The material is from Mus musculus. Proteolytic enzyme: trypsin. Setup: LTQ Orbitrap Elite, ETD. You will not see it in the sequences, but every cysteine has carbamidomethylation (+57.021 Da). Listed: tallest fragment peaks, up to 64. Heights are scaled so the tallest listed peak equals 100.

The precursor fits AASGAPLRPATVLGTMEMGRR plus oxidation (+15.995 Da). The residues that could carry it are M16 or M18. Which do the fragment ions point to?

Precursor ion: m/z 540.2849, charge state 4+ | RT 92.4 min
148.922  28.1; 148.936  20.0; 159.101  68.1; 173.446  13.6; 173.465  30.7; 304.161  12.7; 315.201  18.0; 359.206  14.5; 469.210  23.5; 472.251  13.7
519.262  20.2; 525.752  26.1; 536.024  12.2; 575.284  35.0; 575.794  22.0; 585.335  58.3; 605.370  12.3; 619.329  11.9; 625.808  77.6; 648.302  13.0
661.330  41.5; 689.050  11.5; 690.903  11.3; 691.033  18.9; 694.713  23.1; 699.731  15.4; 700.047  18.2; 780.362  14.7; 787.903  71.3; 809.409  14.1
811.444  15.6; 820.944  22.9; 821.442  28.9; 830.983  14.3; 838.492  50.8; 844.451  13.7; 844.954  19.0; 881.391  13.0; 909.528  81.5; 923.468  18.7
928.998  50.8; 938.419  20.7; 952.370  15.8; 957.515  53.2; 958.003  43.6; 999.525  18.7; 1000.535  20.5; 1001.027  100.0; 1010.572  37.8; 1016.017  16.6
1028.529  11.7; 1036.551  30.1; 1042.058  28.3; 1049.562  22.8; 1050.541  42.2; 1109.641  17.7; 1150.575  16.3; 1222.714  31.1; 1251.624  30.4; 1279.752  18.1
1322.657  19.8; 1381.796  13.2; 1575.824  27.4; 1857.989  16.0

M18 accounts for z4 at 519.262, z5 at 648.302 and c17²⁺ at 820.944, which M16 cannot do. The position is M18, as in AASGAPLRPATVLGTMEM(ox)GRR.

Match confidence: 98%
Annotation: z1 159.101, c4 304.161, z2 315.201, z8²⁺ 469.210, c6 472.251, z4 519.262, z9²⁺ 525.752, z10²⁺ 575.284, c7 585.335, z17³⁺ 619.329, z11²⁺ 625.808, z5 648.302, z12²⁺ 661.330, c15²⁺ 690.903, z20³⁺ 691.033, z14²⁺ 787.903, c17²⁺ 820.944, c17²⁺+i 821.442, c9 838.492, z15²⁺ 844.451, z15²⁺+i 844.954, c10 909.528, z8+H 938.419, z19²⁺ 1000.535, c20²⁺ 1001.027, c11 1010.572, c12 1109.641, z10+H 1150.575, c13 1222.714, z11+H 1251.624, c14 1279.752, z12+H 1322.657